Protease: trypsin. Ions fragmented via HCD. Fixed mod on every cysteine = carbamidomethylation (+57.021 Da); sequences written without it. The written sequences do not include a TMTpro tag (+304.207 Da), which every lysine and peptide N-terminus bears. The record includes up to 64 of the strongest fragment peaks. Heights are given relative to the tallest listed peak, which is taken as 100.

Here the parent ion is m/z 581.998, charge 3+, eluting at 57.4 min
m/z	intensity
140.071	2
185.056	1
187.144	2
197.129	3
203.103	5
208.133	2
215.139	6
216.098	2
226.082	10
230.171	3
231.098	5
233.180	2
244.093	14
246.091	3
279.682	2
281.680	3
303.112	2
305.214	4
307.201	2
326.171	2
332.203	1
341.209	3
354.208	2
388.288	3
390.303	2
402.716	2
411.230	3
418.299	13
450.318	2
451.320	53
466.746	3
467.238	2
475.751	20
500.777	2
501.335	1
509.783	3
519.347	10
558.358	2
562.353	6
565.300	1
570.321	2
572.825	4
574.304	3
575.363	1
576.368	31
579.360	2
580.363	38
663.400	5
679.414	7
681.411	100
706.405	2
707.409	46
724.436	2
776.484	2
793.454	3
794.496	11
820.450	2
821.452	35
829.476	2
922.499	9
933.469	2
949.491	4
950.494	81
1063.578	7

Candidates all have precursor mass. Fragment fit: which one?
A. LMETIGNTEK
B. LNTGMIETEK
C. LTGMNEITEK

C, which is LTGMNEITEK.

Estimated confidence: very strong
Labelled peaks:
  681.41 y_3
  950.49 b_6
  451.32 y_1
  707.41 b_4
  580.36 y_2
  821.45 b_5
  576.37 b_3
  244.09 NE internal
  418.30 b_1
  794.50 y_4
  519.35 b_2
  226.08 NE-H2O internal
  922.50 a_6
  679.41 a_4
  1063.58 b_7
  562.35 y_2-H2O
  215.14 IT internal
  203.10 TE-CO internal
  663.40 y_3-H2O
  231.10 TE internal
  305.21 cleaved tag
  281.68 y_2-H2O++
  197.13 IT-H2O internal
  341.21 y_3++
  246.09 MN internal
  793.45 a_5
  558.36 b_3-H2O
  216.10 NE-CO internal
  187.14 IT-CO internal
  933.47 b_6-NH3
  776.48 y_4-H2O
  303.11 GMN internal
  390.30 a_1
  332.20 y_3-H2O++
  501.34 b_2-H2O